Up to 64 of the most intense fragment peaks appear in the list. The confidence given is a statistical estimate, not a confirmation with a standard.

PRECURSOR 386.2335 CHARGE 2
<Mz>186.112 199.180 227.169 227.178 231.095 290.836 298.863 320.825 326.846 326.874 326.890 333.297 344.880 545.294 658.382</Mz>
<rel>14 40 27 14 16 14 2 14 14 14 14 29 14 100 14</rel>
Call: LITEAPK (fairly high, 90%)
Molecular formula: C35H62N8O11 | Error: -1.8 ppm | Matched intensity: 54% | Bonds covered: 2 of 6 | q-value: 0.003 | Precursor neutral mass: 770.452 Da | Order not shown by the fragments: T3-K7
Peaks accounted for:
199.180 → a2
227.178 → b2
231.095 → TE internal
545.294 → y5
658.382 → y6

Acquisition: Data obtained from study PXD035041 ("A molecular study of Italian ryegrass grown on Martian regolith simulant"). The specimen is from Lolium multiflorum. Sample details: material: root. Cleavage enzyme: trypsin. Instrument = TripleTOF 6600.